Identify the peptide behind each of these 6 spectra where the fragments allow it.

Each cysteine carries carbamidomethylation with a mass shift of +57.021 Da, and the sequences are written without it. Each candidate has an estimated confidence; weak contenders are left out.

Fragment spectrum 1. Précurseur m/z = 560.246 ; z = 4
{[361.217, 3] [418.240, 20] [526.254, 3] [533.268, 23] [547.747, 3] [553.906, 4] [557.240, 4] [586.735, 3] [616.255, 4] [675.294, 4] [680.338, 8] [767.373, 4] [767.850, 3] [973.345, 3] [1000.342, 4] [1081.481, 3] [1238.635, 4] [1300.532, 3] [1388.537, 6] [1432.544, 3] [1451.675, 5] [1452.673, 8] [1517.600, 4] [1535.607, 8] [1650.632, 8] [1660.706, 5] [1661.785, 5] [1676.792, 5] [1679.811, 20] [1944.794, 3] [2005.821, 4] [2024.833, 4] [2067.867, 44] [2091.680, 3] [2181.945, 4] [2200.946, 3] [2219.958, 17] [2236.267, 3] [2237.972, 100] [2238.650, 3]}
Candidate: GLSEDTTEETLKESFDGSVR and a calcium ion in place of two protons (+37.947 Da), position not fixed by the fragments, toss-up, 40%; or something else, toss-up, 60%
Ions assigned:
361.217	y3+
418.240	y4+
533.268	y5+
680.338	y6+
767.373	y7+
1000.342	b9+
1238.635	y11+
2067.867	y18+
2237.972	prec+

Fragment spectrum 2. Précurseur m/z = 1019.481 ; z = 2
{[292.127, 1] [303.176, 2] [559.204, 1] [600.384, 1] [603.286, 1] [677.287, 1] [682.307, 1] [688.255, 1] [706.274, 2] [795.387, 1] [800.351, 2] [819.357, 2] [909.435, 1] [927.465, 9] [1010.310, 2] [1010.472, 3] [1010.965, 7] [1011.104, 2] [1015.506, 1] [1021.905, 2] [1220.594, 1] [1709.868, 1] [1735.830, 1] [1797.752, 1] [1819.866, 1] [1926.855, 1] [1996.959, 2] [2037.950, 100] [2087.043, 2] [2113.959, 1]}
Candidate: STNGDT(-18.01)FLGGEDFDQALLR, long shot, 20%; or STNGD(-18.01)TFLGGEDFDQALLR, long shot, 10%; or something else, likely, 70%
Ions assigned, assuming the first:
600.384	y5+
688.255	b7-NH3+
800.351	b8-H2O+
1010.472	prec-H2O++
1010.965	prec-NH3++
1220.594	y11+
1735.830	y16+
2037.950	prec+

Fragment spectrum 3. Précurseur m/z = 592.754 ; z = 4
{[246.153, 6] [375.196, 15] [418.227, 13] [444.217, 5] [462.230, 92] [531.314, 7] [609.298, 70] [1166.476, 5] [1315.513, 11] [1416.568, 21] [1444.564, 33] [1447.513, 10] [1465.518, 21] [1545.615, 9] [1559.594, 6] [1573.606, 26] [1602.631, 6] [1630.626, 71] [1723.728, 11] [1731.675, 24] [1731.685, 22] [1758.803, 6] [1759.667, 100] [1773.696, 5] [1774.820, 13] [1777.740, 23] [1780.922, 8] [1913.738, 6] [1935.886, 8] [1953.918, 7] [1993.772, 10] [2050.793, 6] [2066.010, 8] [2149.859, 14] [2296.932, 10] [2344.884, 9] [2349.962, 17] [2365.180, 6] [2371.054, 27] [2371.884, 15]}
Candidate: AFVHWYVGEGMEEGEFSEAR with a potassium ion in place of a proton (+37.956 Da); the site is not settled, very likely, 90%
Ions assigned:
246.153	y2+
375.196	y3+
444.217	y4-H2O+
462.230	y4+
609.298	y5+
1416.568	a12+
1444.564	b12+
1447.513	y13-H2O+
1465.518	y13+
1545.615	a13+
1573.606	b13+
1602.631	a14+
1630.626	b14+
1731.675	a15+
1759.667	b15+
1913.738	y16+
1993.772	b17+
2050.793	y17+
2149.859	y18+
2296.932	y19+

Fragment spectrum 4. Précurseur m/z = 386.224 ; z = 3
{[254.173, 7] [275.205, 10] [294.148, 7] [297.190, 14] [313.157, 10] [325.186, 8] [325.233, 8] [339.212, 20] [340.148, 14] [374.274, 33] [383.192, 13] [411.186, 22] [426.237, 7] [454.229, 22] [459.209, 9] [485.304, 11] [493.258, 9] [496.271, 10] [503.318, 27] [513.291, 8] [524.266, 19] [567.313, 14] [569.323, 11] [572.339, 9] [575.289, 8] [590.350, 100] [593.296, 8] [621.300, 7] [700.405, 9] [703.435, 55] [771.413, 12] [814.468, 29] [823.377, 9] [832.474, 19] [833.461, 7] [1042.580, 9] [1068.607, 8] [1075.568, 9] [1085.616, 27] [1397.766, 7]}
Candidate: AAS(-18.01)LELSEVKK, likely, 80%; or AASLE(-18.01)LSEVKK, long shot, 5%; or something else, long shot, 15%
Protein's organism: Homo sapiens
Ions assigned, assuming the first:
275.205	y2+
297.190	a4+
325.186	b4+
374.274	y3+
383.192	int(AS(-18.01)LE)
454.229	b5+
459.209	int(ELSE)
485.304	y4-H2O+
503.318	y4+
567.313	b6+
572.339	y5-H2O+
590.350	y5+
703.435	y6+
814.468	y7-H2O+
832.474	y7+
1085.616	y10+

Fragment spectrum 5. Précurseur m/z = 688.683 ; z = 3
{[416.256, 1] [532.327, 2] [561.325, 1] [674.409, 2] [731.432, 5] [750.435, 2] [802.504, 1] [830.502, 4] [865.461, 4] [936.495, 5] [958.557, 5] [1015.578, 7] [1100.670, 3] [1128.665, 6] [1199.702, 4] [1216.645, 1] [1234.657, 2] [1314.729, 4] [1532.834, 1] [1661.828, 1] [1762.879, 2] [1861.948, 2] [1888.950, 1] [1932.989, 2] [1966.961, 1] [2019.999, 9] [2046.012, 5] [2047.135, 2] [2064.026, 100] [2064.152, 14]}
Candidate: MAVTFIGNSTAIQELFKR with a potassium ion in place of a proton (+37.956 Da) (unlocalised), toss-up, 40%; or something else, toss-up, 60%
Ions assigned:
1661.828	y14+
1762.879	y15+
1861.948	y16+
1932.989	y17+
2064.026	prec+

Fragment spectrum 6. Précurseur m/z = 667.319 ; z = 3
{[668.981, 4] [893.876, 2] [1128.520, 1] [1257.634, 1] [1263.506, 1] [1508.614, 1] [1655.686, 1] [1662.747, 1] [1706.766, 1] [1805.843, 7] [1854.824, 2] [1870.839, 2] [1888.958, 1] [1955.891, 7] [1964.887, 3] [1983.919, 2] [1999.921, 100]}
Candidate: GHVFEESQVAGTPMFVVK + a potassium ion in place of a proton (+37.956 Da) (site open), long shot, 30%; or something else, likely, 70%
Ions assigned:
1263.506	b12-NH3+
1508.614	b14+
1655.686	b15+
1706.766	y15+
1805.843	y16+

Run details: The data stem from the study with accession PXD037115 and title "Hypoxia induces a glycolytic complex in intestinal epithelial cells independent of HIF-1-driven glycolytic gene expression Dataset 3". The origin of the sample is Homo sapiens. The study asks how hypoxia promotes glycolysis beyond HIF-1-driven transcription of glycolytic enzymes. Rate-limiting glycolytic enzymes were immunoprecipitated from Caco-2 intestinal epithelial cells kept in normoxia or hypoxia (1% O2), and their interactomes were analysed by mass spectrometry. Peptides were produced with trypsin as the protease. Instrument | Q Exactive. The software merged each recognised isotope cluster into one peak at charge 1.